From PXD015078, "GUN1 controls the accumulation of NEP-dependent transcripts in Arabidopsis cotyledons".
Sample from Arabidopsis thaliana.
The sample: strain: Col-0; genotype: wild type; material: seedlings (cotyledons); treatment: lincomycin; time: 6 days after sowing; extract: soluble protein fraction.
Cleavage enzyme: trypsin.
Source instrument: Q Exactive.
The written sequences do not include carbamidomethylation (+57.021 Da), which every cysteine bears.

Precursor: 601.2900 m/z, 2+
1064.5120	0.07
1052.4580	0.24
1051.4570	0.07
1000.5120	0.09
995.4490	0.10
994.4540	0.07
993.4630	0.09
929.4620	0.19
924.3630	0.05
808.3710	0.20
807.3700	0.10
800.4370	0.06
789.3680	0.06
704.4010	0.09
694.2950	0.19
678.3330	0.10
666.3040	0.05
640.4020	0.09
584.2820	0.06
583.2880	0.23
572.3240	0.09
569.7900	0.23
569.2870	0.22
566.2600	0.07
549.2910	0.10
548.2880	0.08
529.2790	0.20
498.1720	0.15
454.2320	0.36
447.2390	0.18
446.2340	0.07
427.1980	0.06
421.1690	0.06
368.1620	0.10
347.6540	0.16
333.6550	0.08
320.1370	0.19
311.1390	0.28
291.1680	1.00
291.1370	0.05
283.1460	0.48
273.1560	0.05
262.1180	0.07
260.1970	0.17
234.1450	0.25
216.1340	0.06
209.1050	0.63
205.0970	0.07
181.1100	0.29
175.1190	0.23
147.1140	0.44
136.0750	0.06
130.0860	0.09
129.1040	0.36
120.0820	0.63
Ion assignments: 129.1040 y(1)-H2O, 130.0860 y(1)-NH3, 147.1140 y(1), 181.1100 a(2), 209.1050 b(2), 260.1970 y(2), 320.1370 b(3)-H2O, 347.6540 b(6)++, 421.1690 b(7)++, 498.1720 b(4), 569.2870 precursor-CH4SO++, 569.7900 precursor-CH4SO++ 13C, 640.4020 y(6)-CH4SO, 666.3040 a(6), 694.2950 b(6), 704.4010 y(6), 800.4370 y(7)-CH4SO, 924.3630 b(8)-H2O, 993.4630 y(8), 1000.5120 y(9)-CH4SO, 1064.5120 y(9)
Plausible peptides: {"HAECPVM[+15.9949]TIK": "99%"}
Mods: oxidation on M7; Chemical formula: C50H84N14O16S2; Monoisotopic mass: 1200.5631 Da; Explained intensity: 38%; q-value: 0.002; Residues whose order the peaks leave open: E3-C4, P5-V6